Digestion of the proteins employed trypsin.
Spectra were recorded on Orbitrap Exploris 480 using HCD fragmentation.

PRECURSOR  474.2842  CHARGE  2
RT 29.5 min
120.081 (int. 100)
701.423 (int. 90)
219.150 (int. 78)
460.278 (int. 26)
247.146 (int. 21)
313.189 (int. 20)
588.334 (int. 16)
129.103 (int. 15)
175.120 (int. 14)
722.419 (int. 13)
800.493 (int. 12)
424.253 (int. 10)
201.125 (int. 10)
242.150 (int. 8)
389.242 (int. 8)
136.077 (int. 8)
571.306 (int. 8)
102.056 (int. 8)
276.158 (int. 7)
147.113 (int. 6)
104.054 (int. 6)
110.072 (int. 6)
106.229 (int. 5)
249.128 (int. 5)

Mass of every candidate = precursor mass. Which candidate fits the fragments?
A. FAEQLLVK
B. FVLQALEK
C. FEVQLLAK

Result: B, FVLQALEK.

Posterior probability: 99%
Ion assignments: 147.113 is y(1), 276.158 is y(2), 389.242 is y(3), 460.278 is y(4), 588.334 is y(5), 701.423 is y(6), 800.493 is y(7), 247.146 is b(2), 129.103 is y(1)-H2O, 571.306 is y(5)-NH3, 219.150 is a(2), 242.150 is int LQ, 313.189 is int LQA, 102.056 is imm(E), 120.081 is imm(F)